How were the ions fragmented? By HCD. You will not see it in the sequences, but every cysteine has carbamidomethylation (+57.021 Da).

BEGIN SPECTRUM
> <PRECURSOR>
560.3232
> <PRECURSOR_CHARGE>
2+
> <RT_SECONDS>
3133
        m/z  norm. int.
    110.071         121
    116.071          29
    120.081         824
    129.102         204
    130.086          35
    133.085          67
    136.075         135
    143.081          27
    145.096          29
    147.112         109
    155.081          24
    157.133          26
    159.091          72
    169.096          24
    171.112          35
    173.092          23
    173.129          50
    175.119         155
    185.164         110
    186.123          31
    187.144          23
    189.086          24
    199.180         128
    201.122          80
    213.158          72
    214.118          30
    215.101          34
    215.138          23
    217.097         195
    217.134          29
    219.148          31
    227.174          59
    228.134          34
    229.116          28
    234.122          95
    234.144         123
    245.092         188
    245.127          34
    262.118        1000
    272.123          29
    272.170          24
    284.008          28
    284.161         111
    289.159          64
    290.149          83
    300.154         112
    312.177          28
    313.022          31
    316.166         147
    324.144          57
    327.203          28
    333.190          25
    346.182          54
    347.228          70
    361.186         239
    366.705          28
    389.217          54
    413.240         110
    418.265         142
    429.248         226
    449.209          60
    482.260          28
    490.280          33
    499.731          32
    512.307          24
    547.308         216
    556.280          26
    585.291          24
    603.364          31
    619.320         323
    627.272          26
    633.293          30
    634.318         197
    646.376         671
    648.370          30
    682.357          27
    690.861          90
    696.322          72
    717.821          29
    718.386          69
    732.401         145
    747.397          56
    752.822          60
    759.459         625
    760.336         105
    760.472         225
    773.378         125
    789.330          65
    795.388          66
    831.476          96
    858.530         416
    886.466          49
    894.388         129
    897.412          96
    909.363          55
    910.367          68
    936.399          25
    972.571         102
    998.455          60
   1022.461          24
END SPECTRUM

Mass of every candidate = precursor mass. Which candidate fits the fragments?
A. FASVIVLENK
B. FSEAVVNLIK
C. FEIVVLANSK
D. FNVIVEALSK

Answer: D, FNVIVEALSK. Count of matched b and y ions: 2 for A, 2 for B, 3 for C and 11 for D.

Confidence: 99%
Peak labels:
mz,ion
120.081,imm(F)
129.102,y1-H2O
130.086,y1-NH3
147.112,y1
173.129,int(LS-CO)
185.164,int(VI-CO)
186.123,int(NV-CO)
201.122,int(LS)
213.158,int(VI)
214.118,int(NV)
229.116,int(VE)
234.122,a2
234.144,y2
245.092,b2-NH3
262.118,b2
300.154,int(VEA)
327.203,int(NVI)
333.190,a3
347.228,y3
361.186,b3
413.240,int(IVEA)
418.265,y4
547.308,y5
646.376,y6
759.459,y7
858.530,y8
972.571,y9